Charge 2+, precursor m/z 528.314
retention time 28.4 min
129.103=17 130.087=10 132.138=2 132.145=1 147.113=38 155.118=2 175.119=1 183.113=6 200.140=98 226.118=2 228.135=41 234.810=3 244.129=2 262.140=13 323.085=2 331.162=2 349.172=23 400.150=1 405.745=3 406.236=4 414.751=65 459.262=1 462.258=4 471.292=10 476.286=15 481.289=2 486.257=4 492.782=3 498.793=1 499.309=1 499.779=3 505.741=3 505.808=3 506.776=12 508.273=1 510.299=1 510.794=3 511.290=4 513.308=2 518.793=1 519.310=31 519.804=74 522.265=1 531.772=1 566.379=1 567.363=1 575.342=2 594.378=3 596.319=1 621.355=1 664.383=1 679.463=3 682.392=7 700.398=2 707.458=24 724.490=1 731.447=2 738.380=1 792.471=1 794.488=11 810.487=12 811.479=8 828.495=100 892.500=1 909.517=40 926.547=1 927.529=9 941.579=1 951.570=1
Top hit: NLPRIISDK 0.99
Elemental formula: C46H82N14O14
Matched intensity: 85%
Residues the ladder does not order: none
Fragment matches: y(1)-18 = 129.103 | y(1)-17 = 130.087 | y(1) = 147.113 | a(2) = 200.140 | b(2) = 228.135 | y(2)-18 = 244.129 | y(2) = 262.140 | y(3)-18 = 331.162 | y(3) = 349.172 | y(7)-18^2+ = 405.745 | y(7)-17^2+ = 406.236 | y(7)^2+ = 414.751 | y(4) = 462.258 | y(8)^2+ = 471.292 | b(4) = 481.289 | prec-18^2+ = 519.310 | prec-17^2+ = 519.804 | a(5) = 566.379 | int PRIIS = 567.363 | y(5) = 575.342 | b(5) = 594.378 | a(6) = 679.463 | int PRIISD = 682.392 | b(6) = 707.458 | y(6) = 731.447 | b(7) = 794.488 | y(7)-18 = 810.487 | y(7) = 828.495 | b(8) = 909.517 | y(8) = 941.579

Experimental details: Sample details: run type: standard. Fragmented by HCD. The peptides are synthetic standards.